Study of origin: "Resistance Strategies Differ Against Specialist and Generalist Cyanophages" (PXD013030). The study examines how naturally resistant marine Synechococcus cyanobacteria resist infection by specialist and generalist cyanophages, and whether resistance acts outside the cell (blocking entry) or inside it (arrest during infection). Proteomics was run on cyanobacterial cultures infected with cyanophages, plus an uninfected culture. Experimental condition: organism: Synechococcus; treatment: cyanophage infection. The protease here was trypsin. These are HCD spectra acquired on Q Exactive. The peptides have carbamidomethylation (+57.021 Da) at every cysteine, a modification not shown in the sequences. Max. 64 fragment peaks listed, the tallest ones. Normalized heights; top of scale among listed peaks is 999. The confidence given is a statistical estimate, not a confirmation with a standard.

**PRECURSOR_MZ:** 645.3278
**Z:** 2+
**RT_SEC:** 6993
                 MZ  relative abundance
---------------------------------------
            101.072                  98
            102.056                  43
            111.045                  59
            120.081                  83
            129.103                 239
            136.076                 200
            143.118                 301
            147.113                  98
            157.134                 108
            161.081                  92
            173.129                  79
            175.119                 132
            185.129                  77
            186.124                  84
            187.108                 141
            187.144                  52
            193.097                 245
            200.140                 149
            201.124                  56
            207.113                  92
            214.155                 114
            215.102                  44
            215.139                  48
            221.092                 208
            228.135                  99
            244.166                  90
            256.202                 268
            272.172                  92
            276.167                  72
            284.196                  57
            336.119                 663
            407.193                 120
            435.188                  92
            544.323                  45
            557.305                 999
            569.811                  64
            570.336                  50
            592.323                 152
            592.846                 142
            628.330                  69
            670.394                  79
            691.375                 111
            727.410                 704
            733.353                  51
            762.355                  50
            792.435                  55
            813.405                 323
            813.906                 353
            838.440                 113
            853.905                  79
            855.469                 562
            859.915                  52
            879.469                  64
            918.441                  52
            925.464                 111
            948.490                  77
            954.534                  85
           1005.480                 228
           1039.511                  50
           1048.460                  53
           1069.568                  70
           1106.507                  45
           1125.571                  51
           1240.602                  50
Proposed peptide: GYDVQGLPSTPR
Reliability: very high, 99%
Alternative assignments: none in contention
Mods: none
Mass error: -0.1 ppm
Share of listed intensity explained: 53%
Cleavages seen: 8 of 11
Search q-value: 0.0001
Observed mass: 1288.641 Da
Stretches of unproven order: G1-Y2, P8-T10
Peak labels:
175.119 → y1
272.172 → y2
557.305 → y5
670.394 → y6
727.410 → y7
855.469 → y8
954.534 → y9
1069.568 → y10
221.092 → b2
336.119 → b3
435.188 → b4
733.353 → b7
838.440 → y8-NH3
193.097 → a2
407.193 → a4
187.108 → DV-CO internal
200.140 → VQ-CO internal
215.102 → DV internal
228.135 → VQ internal
101.072 → imm Q
136.076 → imm Y